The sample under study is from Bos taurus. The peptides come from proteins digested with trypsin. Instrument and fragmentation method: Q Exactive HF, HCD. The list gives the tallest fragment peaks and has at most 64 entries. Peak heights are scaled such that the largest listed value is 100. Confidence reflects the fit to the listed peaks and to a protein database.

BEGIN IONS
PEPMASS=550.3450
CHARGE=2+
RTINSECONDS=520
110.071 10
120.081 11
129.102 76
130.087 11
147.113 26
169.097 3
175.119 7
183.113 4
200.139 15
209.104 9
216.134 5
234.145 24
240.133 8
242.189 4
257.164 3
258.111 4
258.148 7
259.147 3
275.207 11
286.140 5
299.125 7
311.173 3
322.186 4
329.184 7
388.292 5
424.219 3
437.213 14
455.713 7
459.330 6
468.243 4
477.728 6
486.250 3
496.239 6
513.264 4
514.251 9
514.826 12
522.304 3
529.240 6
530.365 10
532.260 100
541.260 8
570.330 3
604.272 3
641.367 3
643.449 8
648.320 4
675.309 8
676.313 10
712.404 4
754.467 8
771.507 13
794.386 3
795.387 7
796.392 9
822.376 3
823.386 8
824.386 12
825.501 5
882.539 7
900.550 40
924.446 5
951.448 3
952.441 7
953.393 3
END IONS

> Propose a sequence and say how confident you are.
  AKEQLAALKK, 99%

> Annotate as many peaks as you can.
129.102 [y1-H2O+]; 130.087 [y1-NH3+]; 147.113 [y1+]; 183.113 [b2-NH3+]; 200.139 [b2+]; 275.207 [y2+]; 311.173 [b3-H2O+]; 329.184 [b3+]; 388.292 [y3+]; 459.330 [y4+]; 514.826 [y9++]; 530.365 [y5+]; 570.330 [b5+]; 641.367 [b6+]; 643.449 [y6+]; 712.404 [b7+]; 771.507 [y7+]; 882.539 [y8-H2O+]; 900.550 [y8+]

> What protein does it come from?
ATPase inhibitor, mitochondrial (ATP5IF1, P01096), residues 63 to 72.